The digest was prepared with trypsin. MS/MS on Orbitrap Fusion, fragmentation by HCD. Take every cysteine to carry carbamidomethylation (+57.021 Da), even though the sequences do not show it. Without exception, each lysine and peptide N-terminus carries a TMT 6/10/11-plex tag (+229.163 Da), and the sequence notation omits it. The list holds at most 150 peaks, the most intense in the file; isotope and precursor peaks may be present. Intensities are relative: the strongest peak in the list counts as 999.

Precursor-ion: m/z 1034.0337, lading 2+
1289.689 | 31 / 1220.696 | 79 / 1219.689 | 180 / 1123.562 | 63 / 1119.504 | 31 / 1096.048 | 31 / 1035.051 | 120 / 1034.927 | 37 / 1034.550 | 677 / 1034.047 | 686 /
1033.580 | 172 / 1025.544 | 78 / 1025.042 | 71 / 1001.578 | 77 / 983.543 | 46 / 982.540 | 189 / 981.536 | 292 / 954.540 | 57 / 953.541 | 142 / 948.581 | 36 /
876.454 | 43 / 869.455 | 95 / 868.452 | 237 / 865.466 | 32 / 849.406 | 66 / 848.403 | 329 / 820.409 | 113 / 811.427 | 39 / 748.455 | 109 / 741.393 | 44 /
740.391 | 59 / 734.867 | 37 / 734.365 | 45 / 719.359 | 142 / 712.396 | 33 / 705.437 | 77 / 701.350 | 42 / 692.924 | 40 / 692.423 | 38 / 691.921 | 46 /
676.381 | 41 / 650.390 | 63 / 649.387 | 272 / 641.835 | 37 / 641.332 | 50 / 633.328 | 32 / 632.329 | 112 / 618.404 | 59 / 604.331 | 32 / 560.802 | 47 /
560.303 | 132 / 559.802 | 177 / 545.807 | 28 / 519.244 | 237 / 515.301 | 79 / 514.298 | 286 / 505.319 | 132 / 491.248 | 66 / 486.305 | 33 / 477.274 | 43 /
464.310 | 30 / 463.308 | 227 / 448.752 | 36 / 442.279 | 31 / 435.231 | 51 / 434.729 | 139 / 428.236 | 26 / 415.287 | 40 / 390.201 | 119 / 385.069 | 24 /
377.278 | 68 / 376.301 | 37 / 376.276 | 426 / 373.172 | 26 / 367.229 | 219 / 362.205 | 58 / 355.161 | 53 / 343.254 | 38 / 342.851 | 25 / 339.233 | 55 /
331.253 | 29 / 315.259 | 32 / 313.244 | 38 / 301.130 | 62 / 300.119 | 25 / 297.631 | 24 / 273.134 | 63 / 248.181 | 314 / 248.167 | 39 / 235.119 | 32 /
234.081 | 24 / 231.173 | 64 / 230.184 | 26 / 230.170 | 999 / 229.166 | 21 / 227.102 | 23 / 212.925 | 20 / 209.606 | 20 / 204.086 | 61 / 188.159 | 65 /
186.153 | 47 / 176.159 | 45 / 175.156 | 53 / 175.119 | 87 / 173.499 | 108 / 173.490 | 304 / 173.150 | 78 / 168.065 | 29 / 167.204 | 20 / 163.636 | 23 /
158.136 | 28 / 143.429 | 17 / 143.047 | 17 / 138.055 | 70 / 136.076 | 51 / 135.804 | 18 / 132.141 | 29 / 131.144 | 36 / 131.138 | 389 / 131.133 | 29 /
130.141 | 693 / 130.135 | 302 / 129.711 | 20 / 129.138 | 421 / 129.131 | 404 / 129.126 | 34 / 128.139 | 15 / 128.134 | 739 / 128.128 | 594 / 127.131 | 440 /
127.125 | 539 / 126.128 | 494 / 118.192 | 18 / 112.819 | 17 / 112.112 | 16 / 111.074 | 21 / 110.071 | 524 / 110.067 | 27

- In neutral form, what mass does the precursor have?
  Taking the proton mass 1.00728 off the m/z and then multiplying by 2 gives 2066.053 Da.

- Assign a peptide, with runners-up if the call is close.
  CELSEPSSTVVWSK (0.90)

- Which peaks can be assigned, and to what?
  m/z 126.13: tag reporter
m/z 127.13: tag reporter
m/z 127.13: tag reporter
m/z 128.13: tag reporter
m/z 128.13: tag reporter
m/z 128.14: tag reporter
m/z 129.13: tag reporter
m/z 129.13: tag reporter
m/z 129.14: tag reporter
m/z 130.14: tag reporter
m/z 130.14: tag reporter
m/z 131.13: tag reporter
m/z 131.14: tag reporter
m/z 131.14: tag reporter
m/z 132.14: tag reporter M+1
m/z 230.17: whole tag
m/z 231.17: whole tag M+1
m/z 362.21: a1
m/z 373.17: internal PSST
m/z 376.28: y1
m/z 377.28: y1 M+1
m/z 390.20: b1
m/z 463.31: y2
m/z 464.31: y2 M+1
m/z 491.25: a2
m/z 519.24: b2
m/z 604.33: a3
m/z 632.33: b3
m/z 633.33: b3 M+1
m/z 649.39: y3
m/z 650.39: y3 M+1
m/z 701.35: b4-H2O
m/z 719.36: b4
m/z 748.46: y4
m/z 820.41: a5
m/z 848.40: b5
m/z 849.41: b5 M+1
m/z 1025.04: prec-H2O 2+
m/z 1025.54: prec-H2O 2+ M+1
m/z 1034.05: prec 2+
m/z 1034.55: prec 2+ M+1
m/z 1035.05: prec 2+ M+2
m/z 1219.69: y9
m/z 1220.70: y9 M+1

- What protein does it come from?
  non-specific serine/threonine protein kinase (A0A8D1NFF7), residues 4478 to 4491.

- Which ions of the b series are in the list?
  b1, b2, b3, b4 and b5.